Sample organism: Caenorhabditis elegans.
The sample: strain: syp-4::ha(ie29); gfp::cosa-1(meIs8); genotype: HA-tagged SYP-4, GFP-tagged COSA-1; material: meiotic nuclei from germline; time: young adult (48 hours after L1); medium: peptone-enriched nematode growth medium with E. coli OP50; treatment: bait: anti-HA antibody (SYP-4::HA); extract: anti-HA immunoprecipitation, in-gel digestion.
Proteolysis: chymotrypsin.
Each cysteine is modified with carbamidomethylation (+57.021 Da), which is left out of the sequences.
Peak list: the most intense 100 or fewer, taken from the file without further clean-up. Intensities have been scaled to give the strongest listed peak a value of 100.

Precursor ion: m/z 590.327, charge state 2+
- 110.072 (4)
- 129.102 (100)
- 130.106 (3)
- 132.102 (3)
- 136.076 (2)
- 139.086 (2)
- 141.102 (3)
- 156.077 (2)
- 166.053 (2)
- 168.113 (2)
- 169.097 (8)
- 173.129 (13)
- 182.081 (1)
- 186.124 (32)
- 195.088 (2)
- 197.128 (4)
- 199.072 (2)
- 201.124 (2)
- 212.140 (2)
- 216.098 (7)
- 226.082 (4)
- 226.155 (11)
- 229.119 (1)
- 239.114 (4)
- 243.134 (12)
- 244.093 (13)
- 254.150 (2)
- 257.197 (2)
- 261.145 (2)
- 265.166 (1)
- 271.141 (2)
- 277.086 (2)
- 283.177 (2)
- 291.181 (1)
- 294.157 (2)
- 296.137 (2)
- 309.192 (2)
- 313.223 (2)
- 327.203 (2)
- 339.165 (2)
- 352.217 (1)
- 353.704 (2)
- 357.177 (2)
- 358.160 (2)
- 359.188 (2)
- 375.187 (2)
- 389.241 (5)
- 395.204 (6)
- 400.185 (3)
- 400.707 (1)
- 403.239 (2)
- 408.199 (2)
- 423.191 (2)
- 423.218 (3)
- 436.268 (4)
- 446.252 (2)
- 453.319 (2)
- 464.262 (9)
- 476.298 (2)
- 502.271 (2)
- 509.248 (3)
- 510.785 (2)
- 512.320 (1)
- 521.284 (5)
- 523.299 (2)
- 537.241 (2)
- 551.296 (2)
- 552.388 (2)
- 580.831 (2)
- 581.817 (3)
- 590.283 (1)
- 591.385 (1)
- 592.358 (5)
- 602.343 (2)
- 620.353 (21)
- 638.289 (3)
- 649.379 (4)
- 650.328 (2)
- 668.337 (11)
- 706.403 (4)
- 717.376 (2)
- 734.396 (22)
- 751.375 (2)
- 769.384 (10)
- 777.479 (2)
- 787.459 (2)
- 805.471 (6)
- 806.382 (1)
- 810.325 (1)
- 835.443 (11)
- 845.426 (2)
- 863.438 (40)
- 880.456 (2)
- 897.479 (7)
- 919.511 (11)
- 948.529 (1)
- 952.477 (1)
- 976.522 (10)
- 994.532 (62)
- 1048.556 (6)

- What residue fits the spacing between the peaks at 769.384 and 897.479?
  That is a gap of 128.095, so it matches lysine (K) (residue mass 128.095).

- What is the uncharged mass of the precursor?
  The expression (m/z − 1.00728) × 2 evaluates to 1178.639 Da.

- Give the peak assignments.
  132.102 is y1 +L | 261.145 is y2 +E | 375.187 is y3 +N | 668.337 is y6 +HGV | 769.384 is y7 +T | 897.479 is y8 +K | 994.532 is y9 +P | 186.124 is b2 +GK | 283.177 is b3 +P | 512.320 is b5 +KT | 649.379 is b6 +H | 706.403 is b7 +G | 353.704 is b7^2 | 805.471 is b8 +V | 403.239 is b8^2 | 919.511 is b9 +N | 1048.556 is b10 +E | 243.134 is y2-18 | 357.177 is y3-18 | 358.160 is y3-17 | 650.328 is y6-18 | 751.375 is y7-18 | 880.456 is y8-17 | 976.522 is y9-18 | 168.113 is b2-18 | 169.097 is b2-17 | 265.166 is b3-18 | 787.459 is b8-18 | 777.479 is a8 | 581.817 is parent-17^2 | 271.141 is int GVN | 294.157 is int HGV | 296.137 is int THG | 309.192 is int PKT-18 | 327.203 is int PKT | 395.204 is int THGV | 400.185 is int GVNE | 408.199 is int HGVN | 464.262 is int PKTH | 521.284 is int PKTHG | 620.353 is int PKTHGV | 110.072 is immonium H

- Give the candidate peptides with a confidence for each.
  GKPKTHGVNEL
Probability correct: 99%

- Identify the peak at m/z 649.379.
  The ion b6 accounts for m/z 649.379: the first 6 residues (GKPKTH), charge 1+.

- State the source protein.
  Large ribosomal subunit protein eL15 (rpl-15, P91374), residues 82 to 92.